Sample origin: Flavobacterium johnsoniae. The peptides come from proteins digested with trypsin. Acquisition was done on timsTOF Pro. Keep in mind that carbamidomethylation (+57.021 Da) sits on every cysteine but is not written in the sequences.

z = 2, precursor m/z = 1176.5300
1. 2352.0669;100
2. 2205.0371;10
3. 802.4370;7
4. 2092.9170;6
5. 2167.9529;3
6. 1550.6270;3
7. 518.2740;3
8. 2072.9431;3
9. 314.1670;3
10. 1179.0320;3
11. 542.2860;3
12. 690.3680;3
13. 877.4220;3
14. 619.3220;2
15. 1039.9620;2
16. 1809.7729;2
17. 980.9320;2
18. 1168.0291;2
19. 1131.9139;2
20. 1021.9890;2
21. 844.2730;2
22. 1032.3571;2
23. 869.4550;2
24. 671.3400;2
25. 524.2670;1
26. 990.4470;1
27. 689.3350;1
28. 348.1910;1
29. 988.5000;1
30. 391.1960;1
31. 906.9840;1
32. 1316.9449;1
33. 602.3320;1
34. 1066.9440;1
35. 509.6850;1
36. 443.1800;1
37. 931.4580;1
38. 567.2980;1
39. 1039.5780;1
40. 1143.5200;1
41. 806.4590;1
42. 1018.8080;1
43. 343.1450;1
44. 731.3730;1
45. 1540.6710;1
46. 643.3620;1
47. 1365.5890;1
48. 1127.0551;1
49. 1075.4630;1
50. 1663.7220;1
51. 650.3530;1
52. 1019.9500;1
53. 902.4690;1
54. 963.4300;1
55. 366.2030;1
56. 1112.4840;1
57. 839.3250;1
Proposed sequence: ALELDFIEGNDEEEETKELE [99%]
Modifications: none; Calculated mass: 2351.0540 Da; Mass error: -3.6 ppm; Intensity explained: 70%; Cleavages seen: 10 of 19; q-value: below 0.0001; Protein match: Caldesmon (Fjoh_4622, A5FB05); Location: 408-427
Peaks accounted for: 518.2740 [y4] | 619.3220 [y5] | 877.4220 [y7] | 1550.6270 [y13] | 1663.7220 [y14] | 1019.9500 [y17²⁺] | 2167.9529 [y18] | 314.1670 [b3] | 542.2860 [b5] | 802.4370 [b7] | 988.5000 [b9] | 2205.0371 [b19] | 1075.4630 [y18-H2O²⁺] | 524.2670 [b5-H2O] | 671.3400 [b6-H2O] | 1168.0291 [precursor-NH3²⁺] | 2352.0669 [precursor]